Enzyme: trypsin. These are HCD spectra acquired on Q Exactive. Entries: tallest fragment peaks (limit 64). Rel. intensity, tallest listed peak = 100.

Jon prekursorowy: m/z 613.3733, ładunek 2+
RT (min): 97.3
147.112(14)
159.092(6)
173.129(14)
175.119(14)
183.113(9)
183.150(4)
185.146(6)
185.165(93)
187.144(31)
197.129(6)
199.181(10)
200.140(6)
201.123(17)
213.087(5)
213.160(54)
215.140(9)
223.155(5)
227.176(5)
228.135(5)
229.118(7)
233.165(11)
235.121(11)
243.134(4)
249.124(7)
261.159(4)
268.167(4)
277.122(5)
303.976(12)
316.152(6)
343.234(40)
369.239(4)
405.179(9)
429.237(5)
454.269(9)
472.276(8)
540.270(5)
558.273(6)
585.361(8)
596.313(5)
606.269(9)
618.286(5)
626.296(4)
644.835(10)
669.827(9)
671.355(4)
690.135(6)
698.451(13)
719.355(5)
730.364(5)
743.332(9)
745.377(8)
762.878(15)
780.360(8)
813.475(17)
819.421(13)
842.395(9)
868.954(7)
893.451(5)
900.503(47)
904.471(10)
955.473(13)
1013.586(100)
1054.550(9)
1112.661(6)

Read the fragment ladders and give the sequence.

Precursor: m/z 613.3733; charge: 2+; neutral mass: 1224.732 Da.

The y series is read from the C-terminus and starts from water plus a proton (19.018):
y1 147.112: +128.094 = K
y3 343.234: +196.122 = tentatively P + V, order unknown
y4 472.276: +129.042 = E
y5 585.361: +113.085 = L/I
y6 698.451: +113.090 = L/I
y7 813.475: +115.024 = D
y8 900.503: +87.028 = S
y9 1013.586: +113.083 = L/I
y10 1112.661: +99.075 = V
Last y ion to MH+: 113.08 = L/I

Reading, N- to C-terminus: LVLSDLLE{196.122}K (unresolved stretches are given as masses). L stands for leucine or isoleucine, which have the same mass.

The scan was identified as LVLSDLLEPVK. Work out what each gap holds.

196.122 Da is PV, whose residues add up to 196.121.
Peptide mass: 1224.733 Da (calculated).

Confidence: secure, 99%
Peak assignments: y1 at 147.112 | internal LS-CO at 173.129 | internal LS-H2O at 183.113 | a2 at 185.165 | internal PV at 197.129 | internal LL-CO at 199.181 | internal LS at 201.123 | b2 at 213.160 | internal LE-CO at 215.140 | internal LL at 227.176 | internal DL at 229.118 | internal LE at 243.134 | internal LSD at 316.152 | y3 at 343.234 | internal LSDL at 429.237 | y4-H2O at 454.269 | y4 at 472.276 | y5 at 585.361 | y6 at 698.451 | y7 at 813.475 | y8 at 900.503 | y9 at 1013.586 | y10 at 1112.661